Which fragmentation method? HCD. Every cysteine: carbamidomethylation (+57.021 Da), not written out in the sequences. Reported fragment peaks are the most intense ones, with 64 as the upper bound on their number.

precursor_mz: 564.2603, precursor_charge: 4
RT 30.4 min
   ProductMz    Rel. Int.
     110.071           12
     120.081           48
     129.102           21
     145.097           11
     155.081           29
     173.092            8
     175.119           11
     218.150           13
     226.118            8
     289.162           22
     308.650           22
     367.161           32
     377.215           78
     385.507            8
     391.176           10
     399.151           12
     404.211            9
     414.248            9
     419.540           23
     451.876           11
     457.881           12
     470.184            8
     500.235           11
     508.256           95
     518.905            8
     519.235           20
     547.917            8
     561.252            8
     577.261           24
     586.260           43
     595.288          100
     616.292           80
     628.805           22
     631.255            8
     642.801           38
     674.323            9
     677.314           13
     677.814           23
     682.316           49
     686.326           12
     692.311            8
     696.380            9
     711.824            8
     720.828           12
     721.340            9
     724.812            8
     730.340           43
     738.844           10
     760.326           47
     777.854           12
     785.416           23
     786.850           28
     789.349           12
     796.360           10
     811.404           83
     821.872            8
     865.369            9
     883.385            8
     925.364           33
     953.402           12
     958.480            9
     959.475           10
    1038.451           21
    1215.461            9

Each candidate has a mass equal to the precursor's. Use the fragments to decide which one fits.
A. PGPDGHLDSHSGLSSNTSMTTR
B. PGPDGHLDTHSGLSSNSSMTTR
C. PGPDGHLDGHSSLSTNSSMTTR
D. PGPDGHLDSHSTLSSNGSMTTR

B, i.e. PGPDGHLDTHSGLSSNSSMTTR.

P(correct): 99%
Fragment assignments: y5 595.288, y4 508.256, y3 377.215, y6 682.316, b12^2 586.260, b13^2 642.801, b4 367.161, b2 155.081, b16^2 786.850, b12-H2O^2 577.261, b14-H2O^2 677.314, b16-H2O^2 777.854, y9-NH3 953.402, b8 789.349, imm. H 110.071, b14^2 686.326, b15-H2O^2 720.828, b14^3 457.881, y1 175.119, b12^3 391.176, y7 796.360, b7 674.323, y8 883.385